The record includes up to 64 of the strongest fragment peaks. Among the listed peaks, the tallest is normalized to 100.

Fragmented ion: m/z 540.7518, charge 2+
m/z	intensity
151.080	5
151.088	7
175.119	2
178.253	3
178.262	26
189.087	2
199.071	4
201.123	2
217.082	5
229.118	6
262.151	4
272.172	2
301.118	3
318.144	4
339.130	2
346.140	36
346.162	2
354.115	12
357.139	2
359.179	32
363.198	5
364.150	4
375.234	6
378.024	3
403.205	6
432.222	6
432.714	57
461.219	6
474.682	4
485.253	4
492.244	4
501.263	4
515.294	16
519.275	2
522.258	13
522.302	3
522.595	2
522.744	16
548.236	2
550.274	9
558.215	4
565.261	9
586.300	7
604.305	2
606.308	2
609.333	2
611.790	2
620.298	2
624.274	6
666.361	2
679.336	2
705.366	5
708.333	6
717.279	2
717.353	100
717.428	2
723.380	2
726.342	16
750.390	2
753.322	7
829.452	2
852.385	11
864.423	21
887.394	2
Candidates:
- DTFPQETSR - 0.99
Modified residues: none
Calculated mass: 1079.4884 Da
Mass error: +0.6 ppm
Backbone bonds with an ion: 7 of 8
Protein match: Protein moonraker (KIAA0753, Q2KHM9)
Position in protein: 421-429
Organism: Homo sapiens
Observed mass: 1079.489 Da
Annotation: y1 at 175.119; a2 at 189.087; b2-18 at 199.071; b2 at 217.082; y2 at 262.151; b3-18 at 346.140; y6^2 at 359.179; y3 at 363.198; b3 at 364.150; y7^2 at 432.714; y4 at 492.244; y5 at 620.298; y6 at 717.353; y7 at 864.423

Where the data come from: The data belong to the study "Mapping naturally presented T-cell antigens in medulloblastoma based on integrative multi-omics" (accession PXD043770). Source species: Homo sapiens. Sample conditions: material: brain tumor tissue; clinical group: medulloblastoma; extract: HLA class I immunoprecipitation (W6/32). Protease treatment was omitted before the peptides were measured. Fragment spectra were generated by CID and measured on Orbitrap Fusion Lumos.